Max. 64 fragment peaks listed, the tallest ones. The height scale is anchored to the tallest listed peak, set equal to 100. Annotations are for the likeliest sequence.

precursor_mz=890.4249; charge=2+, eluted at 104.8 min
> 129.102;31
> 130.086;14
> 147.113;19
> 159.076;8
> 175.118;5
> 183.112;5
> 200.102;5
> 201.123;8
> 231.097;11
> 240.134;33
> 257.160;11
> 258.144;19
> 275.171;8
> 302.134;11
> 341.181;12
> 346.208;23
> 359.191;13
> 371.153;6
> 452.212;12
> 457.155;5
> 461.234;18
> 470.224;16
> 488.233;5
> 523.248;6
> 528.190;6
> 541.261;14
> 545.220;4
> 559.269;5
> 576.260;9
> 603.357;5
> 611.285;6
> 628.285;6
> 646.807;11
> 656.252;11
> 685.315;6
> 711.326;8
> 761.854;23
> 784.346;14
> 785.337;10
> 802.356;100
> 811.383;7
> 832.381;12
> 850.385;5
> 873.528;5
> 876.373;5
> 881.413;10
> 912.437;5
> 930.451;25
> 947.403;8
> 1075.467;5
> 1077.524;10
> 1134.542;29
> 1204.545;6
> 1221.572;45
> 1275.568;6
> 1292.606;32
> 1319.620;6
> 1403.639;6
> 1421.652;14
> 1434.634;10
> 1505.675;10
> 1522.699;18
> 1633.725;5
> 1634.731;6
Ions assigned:
147.113	y1
275.171	y2
346.208	y3
461.234	y4
576.260	y5
802.356	y7
930.451	y8
1077.524	y9
1134.542	y10
1221.572	y11
611.285	y11(2+)
1292.606	y12
646.807	y12(2+)
1421.652	y13
711.326	y13(2+)
1522.699	y14
761.854	y14(2+)
811.383	y15(2+)
159.076	b2
258.144	b3
359.191	b4
488.233	b5
559.269	b6
850.385	b9
1319.620	b13
1434.634	b14
1505.675	b15
1633.725	b16
129.102	y1-H2O
130.086	y1-NH3
257.160	y2-H2O
784.346	y7-H2O
785.337	y7-NH3
912.437	y8-H2O
1204.545	y11-NH3
1403.639	y13-H2O
240.134	b3-H2O
341.181	b4-H2O
470.224	b5-H2O
541.261	b6-H2O
628.285	b7-H2O
685.315	b8-H2O
832.381	b9-H2O
881.413	prec-H2O(2+)
183.112	internal TV-H2O
200.102	internal AQ
201.123	internal TV
231.097	internal TE
302.134	internal TEA
457.155	internal PEDD
528.190	internal PEDDA
656.252	internal PEDDAQ
1634.731	b16 M+1
Top hit: GTVTEASGFKPEDDAQK
Probability: 99%
Mods: none; Monoisotopic mass: 1778.8323 Da; Precursor error: +1.7 ppm; Bonds covered: 14 of 16; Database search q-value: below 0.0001; Protein match: Annexin A4 isoform X1 (anxa4, A0AC58GJ28); Measured neutral mass: 1778.835 Da; Order not shown by the fragments: G1-T2, P11-E12

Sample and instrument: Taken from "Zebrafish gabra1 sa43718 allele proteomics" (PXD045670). Source organism: Danio rerio. Recorded for this sample: material: whole brain homogenate. The proteins underwent trypsin digestion. Instrument = Q Exactive.